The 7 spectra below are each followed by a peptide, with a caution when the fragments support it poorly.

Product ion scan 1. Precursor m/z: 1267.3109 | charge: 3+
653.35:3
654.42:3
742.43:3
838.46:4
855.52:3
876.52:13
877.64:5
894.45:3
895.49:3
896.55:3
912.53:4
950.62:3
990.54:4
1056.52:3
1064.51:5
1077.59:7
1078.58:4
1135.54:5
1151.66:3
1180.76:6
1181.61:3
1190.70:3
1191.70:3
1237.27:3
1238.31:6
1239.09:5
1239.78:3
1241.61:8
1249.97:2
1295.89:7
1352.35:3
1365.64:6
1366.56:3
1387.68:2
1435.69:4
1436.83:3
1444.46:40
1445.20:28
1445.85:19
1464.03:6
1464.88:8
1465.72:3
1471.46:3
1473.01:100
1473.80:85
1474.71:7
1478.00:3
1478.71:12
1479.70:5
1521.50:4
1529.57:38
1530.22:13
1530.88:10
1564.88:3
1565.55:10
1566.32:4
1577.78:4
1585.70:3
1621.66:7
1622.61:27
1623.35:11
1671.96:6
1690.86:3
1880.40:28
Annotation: b7-H2O at 653.35; b8 at 742.43; b9-NH3 at 838.46; b9 at 855.52; y8 at 876.52; y8 isotope at 877.64; b10-H2O at 894.45; b10 at 912.53; y9 at 990.54; y10 at 1077.59; y21^2 at 1180.76; y11 at 1190.70; y22^2 at 1238.31; y23^2 at 1295.89; y24^2 at 1352.35; y26^2 at 1444.46; y27^2 at 1473.01; y28^2 at 1529.57; y14-NH3 at 1530.88; y29^2 at 1564.88
Suggested sequence: LASDAVNALGPSLDDNEQAQELEDILSNPHIGALLR selected as M+1 (fairly confident)
Chemical formula: C162H264N46O59

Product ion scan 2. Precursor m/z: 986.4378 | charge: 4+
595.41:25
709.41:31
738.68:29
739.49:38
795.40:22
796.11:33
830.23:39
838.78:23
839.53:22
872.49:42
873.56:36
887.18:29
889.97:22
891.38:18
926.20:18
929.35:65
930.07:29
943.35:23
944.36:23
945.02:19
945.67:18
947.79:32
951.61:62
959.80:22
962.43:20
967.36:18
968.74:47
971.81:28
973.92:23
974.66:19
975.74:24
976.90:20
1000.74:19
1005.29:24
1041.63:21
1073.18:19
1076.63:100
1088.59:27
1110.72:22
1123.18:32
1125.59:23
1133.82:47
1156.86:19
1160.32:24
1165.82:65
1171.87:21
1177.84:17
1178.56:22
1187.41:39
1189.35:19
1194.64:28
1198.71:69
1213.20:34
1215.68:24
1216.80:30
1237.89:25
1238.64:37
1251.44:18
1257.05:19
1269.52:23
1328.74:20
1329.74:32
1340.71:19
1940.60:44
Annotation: y5 at 595.41; y6 at 709.41; b14^2 at 795.40; b15^2 at 838.78; y7 at 872.49; y8 at 943.35; b17^2 at 945.02; y19^2 at 1076.63; y20^2 at 1133.82; y21^2 at 1177.84; y23^2 at 1269.52
Suggested sequence: DMAAFNERPIIFALSN[Deamidated]PTSMSEC[Carbamidomethyl]SAEEAYNFSEGR (tentative); or DMAAFN[Deamidated]ERPIIFALSNPTSMSEC[Carbamidomethyl]SAEEAYNFSEGR (doubtful); or DMAAFNERPIIFALSNPTSMSEC[Carbamidomethyl]SAEEAYNFSEGR selected as M+1 (doubtful)

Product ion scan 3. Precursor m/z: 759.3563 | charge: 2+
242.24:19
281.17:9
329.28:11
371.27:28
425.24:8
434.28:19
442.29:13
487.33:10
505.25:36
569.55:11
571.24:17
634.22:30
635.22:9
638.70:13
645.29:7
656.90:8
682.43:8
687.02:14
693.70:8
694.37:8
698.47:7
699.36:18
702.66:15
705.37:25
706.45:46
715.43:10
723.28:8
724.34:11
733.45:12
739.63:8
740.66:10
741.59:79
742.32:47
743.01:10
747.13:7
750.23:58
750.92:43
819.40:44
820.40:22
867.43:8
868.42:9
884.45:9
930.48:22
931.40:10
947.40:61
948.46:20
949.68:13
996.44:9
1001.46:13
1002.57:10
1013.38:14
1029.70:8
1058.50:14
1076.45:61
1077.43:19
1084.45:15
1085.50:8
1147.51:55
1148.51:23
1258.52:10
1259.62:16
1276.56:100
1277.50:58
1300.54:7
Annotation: y3 at 371.27; y12^2 at 687.02; b7-H2O at 698.47; y13^2 at 715.43; parent-H2O^2 at 750.23; y8 at 930.48; y8 isotope at 931.40; y9 at 1001.46; y9 isotope at 1002.57
Suggested sequence: SGSFHAENNTTPVR selected as M+1 (doubtful); or SGSFHAEN[Deamidated]NTTPVR (doubtful); or SGSFHAENN[Deamidated]TTPVR (doubtful)
The 1 Da shift has two readings: isotope or deamidation.

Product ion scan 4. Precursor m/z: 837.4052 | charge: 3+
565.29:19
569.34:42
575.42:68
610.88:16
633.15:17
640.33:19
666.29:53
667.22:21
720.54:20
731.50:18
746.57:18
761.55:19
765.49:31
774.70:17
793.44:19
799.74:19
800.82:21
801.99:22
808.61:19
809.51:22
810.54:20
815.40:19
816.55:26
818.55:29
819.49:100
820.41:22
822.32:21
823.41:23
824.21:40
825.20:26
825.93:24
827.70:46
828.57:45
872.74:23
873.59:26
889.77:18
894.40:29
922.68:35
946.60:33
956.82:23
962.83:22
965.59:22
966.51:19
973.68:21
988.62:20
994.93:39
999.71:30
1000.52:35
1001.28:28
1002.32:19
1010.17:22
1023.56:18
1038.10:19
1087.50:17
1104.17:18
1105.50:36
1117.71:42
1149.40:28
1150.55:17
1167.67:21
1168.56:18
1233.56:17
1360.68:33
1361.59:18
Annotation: y4 at 565.29; y10^2 at 575.42; y11^2 at 610.88; y5 at 666.29; y5 isotope at 667.22; b13-H2O^2 at 720.54; y13^2 at 761.55; y6 at 765.49; b15^2 at 808.61; y7 at 894.40; b17^2 at 922.68; b9 at 988.62; y17^2 at 999.71; b20^2 at 1104.17; y10 at 1149.40; y10 isotope at 1150.55; b12 at 1360.68; b12 isotope at 1361.59
Suggested sequence: VELGIPHELWDAPSAEVTDM[Oxidation]QR selected as M+1 (confident)
Chemical formula: C109H169N29O37S

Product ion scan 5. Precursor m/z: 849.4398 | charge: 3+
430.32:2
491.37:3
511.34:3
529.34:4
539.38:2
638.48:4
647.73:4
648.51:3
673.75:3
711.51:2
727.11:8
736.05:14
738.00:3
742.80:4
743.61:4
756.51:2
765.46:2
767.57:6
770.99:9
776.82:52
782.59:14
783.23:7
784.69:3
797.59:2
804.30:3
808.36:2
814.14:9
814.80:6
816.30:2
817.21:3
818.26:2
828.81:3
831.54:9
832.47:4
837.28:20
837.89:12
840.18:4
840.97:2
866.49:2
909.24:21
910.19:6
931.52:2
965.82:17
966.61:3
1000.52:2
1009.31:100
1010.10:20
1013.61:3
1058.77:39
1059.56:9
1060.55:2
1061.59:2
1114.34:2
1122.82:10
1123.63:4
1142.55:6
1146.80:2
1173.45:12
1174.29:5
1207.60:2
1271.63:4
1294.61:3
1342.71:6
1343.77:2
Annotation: b4 at 430.32; b5-H2O at 511.34; b5 at 529.34; b15^2 at 770.99; y22-H2O^3 at 776.82; y17^2 at 909.24; y18^2 at 965.82; y19^2 at 1009.31; y20^2 at 1058.77; y21^2 at 1122.82; y22^2 at 1173.45
Suggested sequence: VTTQVSIENVEIGVADKDQ[Deamidated]TTAAR (tentative); or VTTQVSIENVEIGVADKDQTTAAR selected as M+1 (doubtful); or VTTQVSIEN[Deamidated]VEIGVADKDQTTAAR (doubtful)

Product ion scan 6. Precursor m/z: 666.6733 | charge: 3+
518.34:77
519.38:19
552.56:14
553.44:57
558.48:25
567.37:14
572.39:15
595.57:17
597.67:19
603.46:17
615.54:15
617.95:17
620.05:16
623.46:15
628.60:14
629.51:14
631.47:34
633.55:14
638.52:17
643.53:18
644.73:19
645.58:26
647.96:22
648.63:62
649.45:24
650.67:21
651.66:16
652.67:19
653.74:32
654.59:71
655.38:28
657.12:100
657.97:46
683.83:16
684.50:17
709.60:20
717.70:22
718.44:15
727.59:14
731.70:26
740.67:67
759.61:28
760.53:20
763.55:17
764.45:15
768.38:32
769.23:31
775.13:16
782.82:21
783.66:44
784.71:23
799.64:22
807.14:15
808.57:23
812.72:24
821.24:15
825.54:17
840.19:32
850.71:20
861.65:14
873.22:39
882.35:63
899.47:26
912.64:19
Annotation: y5 at 518.34; y5 isotope at 519.38; y10^2 at 558.48; b11^2 at 620.05; y6 at 631.47; b13^2 at 740.67; y7 at 759.61; y15^2 at 808.57; y16^2 or b8 at 882.35
Suggested sequence: AYFTGQTLEVQQIGTNAR selected as M+1 (doubtful)

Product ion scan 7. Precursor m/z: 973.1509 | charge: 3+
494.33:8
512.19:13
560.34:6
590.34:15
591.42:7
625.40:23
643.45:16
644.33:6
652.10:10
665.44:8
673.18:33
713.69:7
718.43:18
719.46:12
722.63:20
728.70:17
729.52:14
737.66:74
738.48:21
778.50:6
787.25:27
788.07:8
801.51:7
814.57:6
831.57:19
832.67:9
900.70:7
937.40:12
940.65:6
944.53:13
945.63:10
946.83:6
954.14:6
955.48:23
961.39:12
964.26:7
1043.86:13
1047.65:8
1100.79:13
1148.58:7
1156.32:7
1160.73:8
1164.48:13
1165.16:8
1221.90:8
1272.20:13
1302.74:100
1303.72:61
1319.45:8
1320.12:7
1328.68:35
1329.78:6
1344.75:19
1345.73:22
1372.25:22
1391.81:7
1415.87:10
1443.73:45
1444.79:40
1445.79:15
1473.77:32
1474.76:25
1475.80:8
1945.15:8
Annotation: y5 at 590.34; y5 isotope at 591.42; b12^2 at 673.18; y6 at 718.43; y13^2 at 737.66; y14^2 at 787.25; y7-NH3 at 814.57; y7 at 831.57; y7 isotope at 832.67; y16^2 at 900.70; y8 at 944.53; b19^2 at 1043.86; b20^2 at 1100.79; y10 at 1160.73; b21^2 at 1164.48; b22^2 at 1221.90; b23^2 at 1272.20; y23^2 at 1302.74; b24^2 at 1328.68; b12 at 1345.73; b25^2 at 1372.25; y13 at 1473.77; y13 isotope at 1474.76
Suggested sequence: VVN[Deamidated]SSEEDKENIVPSESEILQNTISR (leaning); or VVNSSEEDKEN[Deamidated]IVPSESEILQNTISR (doubtful)
The site of the modification is ambiguous.

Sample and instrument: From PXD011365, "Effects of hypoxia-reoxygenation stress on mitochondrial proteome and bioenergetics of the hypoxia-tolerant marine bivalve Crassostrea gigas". The sample derives from Magallana gigas. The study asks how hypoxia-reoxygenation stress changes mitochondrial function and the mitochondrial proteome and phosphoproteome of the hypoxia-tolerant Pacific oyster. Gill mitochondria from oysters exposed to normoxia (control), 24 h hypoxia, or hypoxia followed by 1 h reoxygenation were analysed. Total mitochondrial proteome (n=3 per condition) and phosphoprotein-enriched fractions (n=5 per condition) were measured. Digestion: trypsin. Expect fragment mass errors of up to 0.5 m/z.